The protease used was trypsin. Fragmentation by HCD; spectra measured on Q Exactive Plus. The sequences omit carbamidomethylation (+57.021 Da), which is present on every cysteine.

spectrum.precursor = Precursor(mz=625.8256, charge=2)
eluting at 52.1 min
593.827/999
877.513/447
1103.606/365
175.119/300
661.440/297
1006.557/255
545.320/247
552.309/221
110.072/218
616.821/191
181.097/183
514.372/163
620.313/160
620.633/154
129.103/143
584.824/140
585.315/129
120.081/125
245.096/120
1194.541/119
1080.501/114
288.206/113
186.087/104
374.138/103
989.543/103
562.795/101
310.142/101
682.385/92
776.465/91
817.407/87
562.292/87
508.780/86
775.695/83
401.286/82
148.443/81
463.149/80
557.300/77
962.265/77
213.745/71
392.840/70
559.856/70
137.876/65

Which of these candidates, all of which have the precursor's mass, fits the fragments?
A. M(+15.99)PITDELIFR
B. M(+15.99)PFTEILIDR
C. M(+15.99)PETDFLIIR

(C)

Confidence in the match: 99%
Peaks accounted for: 120.081: imm F, 175.119: y1, 181.097: b2-CH4SO, 245.096: b2, 288.206: y2, 310.142: b3-CH4SO, 374.138: b3, 401.286: y3, 514.372: y4, 552.309: y9++, 593.827: precursor-CH4SO++, 616.821: precursor-H2O++, 661.440: y5, 776.465: y6, 877.513: y7, 1006.557: y8, 1103.606: y9